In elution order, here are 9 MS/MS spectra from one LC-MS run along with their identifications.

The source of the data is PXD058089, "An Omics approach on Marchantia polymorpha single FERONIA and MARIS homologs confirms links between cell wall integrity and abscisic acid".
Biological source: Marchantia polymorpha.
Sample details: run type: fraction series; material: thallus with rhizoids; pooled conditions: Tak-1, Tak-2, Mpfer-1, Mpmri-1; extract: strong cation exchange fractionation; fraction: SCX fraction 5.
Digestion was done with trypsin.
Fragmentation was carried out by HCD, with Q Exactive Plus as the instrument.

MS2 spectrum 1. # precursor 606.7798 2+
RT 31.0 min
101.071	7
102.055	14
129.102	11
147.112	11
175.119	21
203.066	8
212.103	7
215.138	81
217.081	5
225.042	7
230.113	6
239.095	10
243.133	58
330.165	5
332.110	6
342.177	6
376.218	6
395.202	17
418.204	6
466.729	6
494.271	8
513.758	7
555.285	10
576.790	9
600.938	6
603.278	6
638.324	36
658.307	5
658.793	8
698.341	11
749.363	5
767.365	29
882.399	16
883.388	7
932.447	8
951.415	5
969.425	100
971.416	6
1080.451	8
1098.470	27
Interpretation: IESDEGSVGYR picked at isotope +1
How sure: very strong
Fragment assignments: 175.12 is y1; 395.20 is y3; 494.27 is y4; 638.32 is y6; 767.37 is y7; 882.40 is y8; 969.43 is y9; 1098.47 is y10; 243.13 is b2; 330.17 is b3; 749.36 is y7-H2O; 951.42 is y9-H2O; 1080.45 is y10-H2O; 215.14 is a2; 203.07 is int(SD); 217.08 is int(ES); 332.11 is int(ESD); 102.06 is imm E

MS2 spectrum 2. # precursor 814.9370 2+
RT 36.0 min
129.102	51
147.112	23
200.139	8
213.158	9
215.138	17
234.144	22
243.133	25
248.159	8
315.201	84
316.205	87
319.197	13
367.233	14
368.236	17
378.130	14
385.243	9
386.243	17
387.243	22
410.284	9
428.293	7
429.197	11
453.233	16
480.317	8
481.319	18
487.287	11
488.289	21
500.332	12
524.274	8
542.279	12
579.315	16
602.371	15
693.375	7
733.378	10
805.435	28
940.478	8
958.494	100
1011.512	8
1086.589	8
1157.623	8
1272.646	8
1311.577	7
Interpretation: ELLDAKPQGGQGTVSK picked at isotope +1
How sure: very strong
Fragment assignments: 147.11 is y1; 234.14 is y2; 733.38 is y8; 958.49 is y10; 1086.59 is y11; 1157.62 is y12; 579.32 is y12++; 1272.65 is y13; 693.38 is y14++; 243.13 is b2; 542.28 is b5; 129.10 is y1-H2O; 315.20 is y3-H2O; 940.48 is y10-H2O; 453.23 is b4-H2O; 524.27 is b5-H2O; 215.14 is a2; 805.44 is prec-H2O++; 200.14 is int(AK)

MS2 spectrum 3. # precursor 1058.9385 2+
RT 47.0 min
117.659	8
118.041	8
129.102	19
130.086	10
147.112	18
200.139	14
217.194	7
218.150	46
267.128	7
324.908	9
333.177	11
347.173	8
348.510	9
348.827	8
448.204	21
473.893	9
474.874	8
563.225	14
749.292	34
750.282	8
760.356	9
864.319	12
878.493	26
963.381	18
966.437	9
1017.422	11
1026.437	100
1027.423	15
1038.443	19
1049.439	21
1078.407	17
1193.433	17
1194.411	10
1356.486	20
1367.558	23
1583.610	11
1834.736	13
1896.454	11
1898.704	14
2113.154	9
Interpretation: KAM[Oxidation]GENLYDDVDGEDDDAK picked at isotope +1
How sure: very strong
Fragment assignments: 147.11 is y1; 218.15 is y2; 333.18 is y3; 448.20 is y4; 563.23 is y5; 749.29 is y7; 864.32 is y8; 963.38 is y9; 1078.41 is y10; 1193.43 is y11; 1356.49 is y12; 1583.61 is y14; 200.14 is b2; 347.17 is b3; 760.36 is b7; 1038.44 is b9; 1367.56 is b12; 1898.70 is b17; 129.10 is y1-H2O; 130.09 is y1-NH3; 1049.44 is prec-H2O++

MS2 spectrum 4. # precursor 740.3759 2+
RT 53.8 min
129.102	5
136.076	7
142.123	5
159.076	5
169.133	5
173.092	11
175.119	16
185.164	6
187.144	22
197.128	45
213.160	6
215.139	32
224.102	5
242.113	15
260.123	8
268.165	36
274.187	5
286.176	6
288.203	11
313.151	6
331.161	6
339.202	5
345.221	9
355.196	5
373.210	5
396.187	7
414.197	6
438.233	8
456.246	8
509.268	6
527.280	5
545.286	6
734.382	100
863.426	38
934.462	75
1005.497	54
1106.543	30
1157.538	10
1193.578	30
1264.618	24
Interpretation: LTASTAAEPYEAVR picked at isotope +1
How sure: very strong
Fragment assignments: 175.12 is y1; 274.19 is y2; 345.22 is y3; 734.38 is y6; 863.43 is y7; 934.46 is y8; 1106.54 is y10; 1193.58 is y11; 1264.62 is y12; 215.14 is b2; 286.18 is b3; 373.21 is b4; 545.29 is b6; 1005.50 is b10; 197.13 is b2-H2O; 268.17 is b3-H2O; 355.20 is b4-H2O; 456.25 is b5-H2O; 527.28 is b6-H2O; 187.14 is a2; 159.08 is int(AS); 173.09 is int(TA); 242.11 is int(TAS-H2O); 260.12 is int(TAS); 331.16 is int(ASTA); 136.08 is imm Y

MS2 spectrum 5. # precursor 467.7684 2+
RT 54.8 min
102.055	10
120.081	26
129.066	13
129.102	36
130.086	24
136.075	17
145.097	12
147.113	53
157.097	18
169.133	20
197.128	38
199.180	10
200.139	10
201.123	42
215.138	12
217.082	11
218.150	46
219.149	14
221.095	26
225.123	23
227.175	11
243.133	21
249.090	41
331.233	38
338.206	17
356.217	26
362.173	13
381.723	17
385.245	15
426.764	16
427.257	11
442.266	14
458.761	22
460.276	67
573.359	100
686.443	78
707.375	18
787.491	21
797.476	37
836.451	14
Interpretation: M[Oxidation]TLIEIAK
How sure: very strong
Fragment assignments: 147.11 is y1; 218.15 is y2; 331.23 is y3; 460.28 is y4; 573.36 is y5; 686.44 is y6; 787.49 is y7; 249.09 is b2; 362.17 is b3; 129.10 is y1-H2O; 130.09 is y1-NH3; 200.14 is y2-H2O; 201.12 is y2-NH3; 442.27 is y4-H2O; 385.25 is y7-H2O++; 221.10 is a2; 458.76 is prec-H2O++; 197.13 is int(TL-H2O); 199.18 is int(LI-CO); 215.14 is int(TL); 225.12 is int(IE-H2O); 227.18 is int(LI); 243.13 is int(IE); 338.21 is int(LIE-H2O); 356.22 is int(LIE); 427.26 is int(IEIA); 102.06 is imm E

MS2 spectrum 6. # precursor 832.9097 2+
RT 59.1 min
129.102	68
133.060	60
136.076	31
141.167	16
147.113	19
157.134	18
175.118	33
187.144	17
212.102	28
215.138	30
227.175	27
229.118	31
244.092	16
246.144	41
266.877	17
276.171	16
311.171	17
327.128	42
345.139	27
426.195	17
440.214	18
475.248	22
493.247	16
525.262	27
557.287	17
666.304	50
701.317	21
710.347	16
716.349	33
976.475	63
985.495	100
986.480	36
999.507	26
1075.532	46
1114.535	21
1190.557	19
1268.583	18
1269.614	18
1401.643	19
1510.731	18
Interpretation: FKDSTSPNVVDQTLN
How sure: very strong
Fragment assignments: 133.06 is y1; 246.14 is y2; 475.25 is y4; 999.51 is y9; 276.17 is b2; 666.30 is b6; 976.48 is b9; 1075.53 is b10; 1190.56 is b11; 710.35 is b13++; 229.12 is y2-NH3; 1401.64 is b13-H2O; 311.17 is int(PNV); 327.13 is int(DQT-H2O); 345.14 is int(DQT); 525.26 is int(PNVVD)

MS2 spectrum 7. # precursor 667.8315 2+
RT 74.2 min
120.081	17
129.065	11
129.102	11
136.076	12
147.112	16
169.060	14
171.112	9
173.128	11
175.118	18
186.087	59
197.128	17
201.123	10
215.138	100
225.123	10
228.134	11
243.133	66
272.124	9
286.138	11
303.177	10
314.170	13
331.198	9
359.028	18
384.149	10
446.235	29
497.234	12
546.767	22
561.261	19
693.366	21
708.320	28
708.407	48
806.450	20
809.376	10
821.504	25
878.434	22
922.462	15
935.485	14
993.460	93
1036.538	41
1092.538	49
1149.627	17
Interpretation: EIVN[Deamidated]GIFDSSPR
How sure: very strong
Fragment assignments: 175.12 is y1; 446.24 is y4; 561.26 is y5; 878.43 is y8; 993.46 is y9; 497.23 is y9++; 1092.54 is y10; 546.77 is y10++; 243.13 is b2; 225.12 is b2-H2O; 215.14 is a2; 171.11 is int(GI); 272.12 is int(VN[Deamidated]G); 286.14 is int(N[Deamidated]GI); 120.08 is imm F

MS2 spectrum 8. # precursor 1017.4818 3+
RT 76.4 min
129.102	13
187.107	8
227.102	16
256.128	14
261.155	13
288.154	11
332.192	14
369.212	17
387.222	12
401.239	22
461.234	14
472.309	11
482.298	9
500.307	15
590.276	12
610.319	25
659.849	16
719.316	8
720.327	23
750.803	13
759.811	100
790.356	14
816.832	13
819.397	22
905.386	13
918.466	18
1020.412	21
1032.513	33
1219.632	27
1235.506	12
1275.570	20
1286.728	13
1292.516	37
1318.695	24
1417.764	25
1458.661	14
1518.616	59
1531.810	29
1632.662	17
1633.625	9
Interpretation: VSSLLPGHEGLEVVNPEGSQDDAEEEANK picked at isotope +1
How sure: very strong
Fragment assignments: 261.16 is y2; 332.19 is y3; 461.23 is y4; 590.28 is y5; 719.32 is y6; 790.36 is y7; 905.39 is y8; 1020.41 is y9; 1235.51 is y11; 1292.52 is y12; 1518.62 is y14; 759.81 is y14++; 1632.66 is y15; 816.83 is y15++; 1275.57 is y24++; 187.11 is b2; 387.22 is b4; 500.31 is b5; 1219.63 is b12; 610.32 is b12++; 1318.70 is b13; 659.85 is b13++; 1417.76 is b14; 1531.81 is b15; 129.10 is y1-H2O; 750.80 is y14-H2O++; 256.13 is b3-H2O; 369.21 is b4-H2O; 482.30 is b5-H2O; 472.31 is a5; 227.10 is int(PE); 288.15 is int(SSL); 401.24 is int(SSLL)

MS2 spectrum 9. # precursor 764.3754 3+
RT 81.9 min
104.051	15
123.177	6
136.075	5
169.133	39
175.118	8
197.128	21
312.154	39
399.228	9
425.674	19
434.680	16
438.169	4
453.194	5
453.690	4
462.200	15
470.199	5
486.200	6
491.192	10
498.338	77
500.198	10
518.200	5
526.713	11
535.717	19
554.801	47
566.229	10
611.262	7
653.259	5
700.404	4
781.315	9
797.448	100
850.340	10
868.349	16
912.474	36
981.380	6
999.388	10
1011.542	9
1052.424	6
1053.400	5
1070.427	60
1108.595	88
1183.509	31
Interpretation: N[Deamidated]GQHQSQSMAIPVDPSDPLLR
How sure: strong
Next best: NGQ[Deamidated]HQSQSMAIPVDPSDPLLR (very weak)
These differ only in where the modification sits.
Fragment assignments (first sequence): 175.12 is y1; 498.34 is y4; 797.45 is y7; 399.23 is y7++; 912.47 is y8; 1011.54 is y9; 1108.60 is y10; 554.80 is y10++; 438.17 is b4; 566.23 is b5; 653.26 is b6; 781.32 is b7; 868.35 is b8; 434.68 is b8++; 999.39 is b9; 500.20 is b9++; 1070.43 is b10; 535.72 is b10++; 1183.51 is b11; 850.34 is b8-H2O; 425.67 is b8-H2O++; 981.38 is b9-H2O; 491.19 is b9-H2O++; 1052.42 is b10-H2O; 1053.40 is b10-NH3; 526.71 is b10-H2O++; 169.13 is int(PV-CO); 197.13 is int(PV); 312.15 is int(PVD); 611.26 is int(PVDPSD); 104.05 is imm M